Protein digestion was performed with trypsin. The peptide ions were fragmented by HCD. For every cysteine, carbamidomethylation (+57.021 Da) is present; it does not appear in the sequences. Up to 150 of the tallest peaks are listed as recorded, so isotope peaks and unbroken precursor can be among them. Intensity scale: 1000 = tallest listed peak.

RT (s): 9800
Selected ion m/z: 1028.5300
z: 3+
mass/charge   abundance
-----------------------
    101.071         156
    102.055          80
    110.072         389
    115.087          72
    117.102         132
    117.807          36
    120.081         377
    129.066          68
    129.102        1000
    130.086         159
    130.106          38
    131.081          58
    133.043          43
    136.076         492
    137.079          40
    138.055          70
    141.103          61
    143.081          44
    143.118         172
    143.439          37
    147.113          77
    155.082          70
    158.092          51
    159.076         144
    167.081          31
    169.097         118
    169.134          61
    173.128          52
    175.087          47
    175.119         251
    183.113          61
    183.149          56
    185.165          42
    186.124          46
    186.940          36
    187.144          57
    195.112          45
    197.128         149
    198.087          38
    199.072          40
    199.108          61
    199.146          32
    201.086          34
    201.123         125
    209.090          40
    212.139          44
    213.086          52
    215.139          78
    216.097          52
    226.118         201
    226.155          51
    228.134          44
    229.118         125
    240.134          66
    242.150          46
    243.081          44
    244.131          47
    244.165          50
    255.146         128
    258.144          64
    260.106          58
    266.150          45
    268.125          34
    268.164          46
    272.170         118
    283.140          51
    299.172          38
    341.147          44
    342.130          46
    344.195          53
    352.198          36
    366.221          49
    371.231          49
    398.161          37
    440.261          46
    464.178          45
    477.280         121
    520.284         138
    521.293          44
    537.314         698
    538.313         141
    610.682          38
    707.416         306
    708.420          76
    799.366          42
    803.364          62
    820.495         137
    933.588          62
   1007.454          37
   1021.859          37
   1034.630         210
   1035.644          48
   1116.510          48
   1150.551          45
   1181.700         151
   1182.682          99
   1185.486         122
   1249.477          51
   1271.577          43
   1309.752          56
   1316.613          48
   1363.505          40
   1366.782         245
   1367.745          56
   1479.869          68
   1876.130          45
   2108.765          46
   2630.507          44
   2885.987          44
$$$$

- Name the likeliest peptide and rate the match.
  1) VCQGEREM[Oxidation]AGDNKLLGQFTLIGIPPAPR (confidence 99%)

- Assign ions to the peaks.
  175.119 y1, 272.170 y2, 440.261 y4, 537.314 y5, 707.416 y7, 820.495 y8, 933.588 y9, 1034.630 y10, 1181.700 y11, 1309.752 y12, 1366.782 y13, 1479.869 y14, 260.106 b2, 1249.477 b11, 158.092 y1-NH3, 255.146 y2-NH3, 520.284 y5-NH3, 1185.486 b11-CH4SO, 266.150 int(PPA), 268.164 int(GIP), 299.172 int(LGQ), 101.071 immonium Q, 102.055 immonium E, 120.081 immonium F, 133.043 immonium C(cam), 538.313 y5 M+1, 708.420 y7 M+1